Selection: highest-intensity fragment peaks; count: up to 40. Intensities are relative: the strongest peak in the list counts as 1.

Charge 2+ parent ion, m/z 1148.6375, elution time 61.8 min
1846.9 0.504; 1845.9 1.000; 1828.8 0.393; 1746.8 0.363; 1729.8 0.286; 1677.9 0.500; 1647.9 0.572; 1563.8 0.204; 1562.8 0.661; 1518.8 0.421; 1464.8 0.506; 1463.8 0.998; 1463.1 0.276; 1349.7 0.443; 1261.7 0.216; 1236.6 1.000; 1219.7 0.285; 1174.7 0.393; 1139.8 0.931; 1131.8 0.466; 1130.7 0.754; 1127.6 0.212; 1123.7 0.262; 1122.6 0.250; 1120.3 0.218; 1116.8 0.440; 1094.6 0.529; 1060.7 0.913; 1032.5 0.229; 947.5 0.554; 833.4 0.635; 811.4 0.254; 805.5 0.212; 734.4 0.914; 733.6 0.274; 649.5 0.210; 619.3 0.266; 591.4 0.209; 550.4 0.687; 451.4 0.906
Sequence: [TMTpro]-SNIDVNINSQEEVVK[TMTpro]
Est. probability: 99%
Could also be: n/a
Mods: a TMTpro tag on the N-terminus and a TMTpro tag on K15
Chemical formula: C86[13C]14H168N22[15N]4O34
Precursor mass error: +1.6 ppm
Matched intensity: 79%
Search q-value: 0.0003
Protein match: Band 4.1-like protein 5 (EPB41L5, Q9HCM4)
Organism: Homo sapiens
Precursor neutral mass: 2295.260 Da
Peak annotations: 1236.6 y8 | 1845.9 b14 | 1463.8 y10 | 1139.8 precursor-H2O 2+ | 734.4 b4 | 1060.7 b7 | 451.4 y1 | 550.4 y2 | 1562.8 y11 | 833.4 b5 | 1647.9 b12 | 947.5 b6 | 1464.8 y10 isotope | 1846.9 b14 isotope | 1677.9 y12 | 1349.7 y9 | 1518.8 b11 | 1174.7 b8 | 1746.8 b13 | 1729.8 b13-NH3 | 1219.7 y8-NH3 | 619.3 b3 | 1122.6 y7 | 1032.5 a7 | 1261.7 b9 | 805.5 a5 | 649.5 y3 | 591.4 a3 | 1563.8 y11 isotope

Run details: Source species: Homo sapiens. Conditions of this sample: strain: neuroblastoma cell line expressing inducible ALK-BirA*; material: cells; extract: streptavidin pull-down of biotinylated proteins. Enzyme: trypsin. Acquisition: CID on Orbitrap Fusion Lumos. Low-resolution MS/MS; allow 0.5 m/z on fragment masses.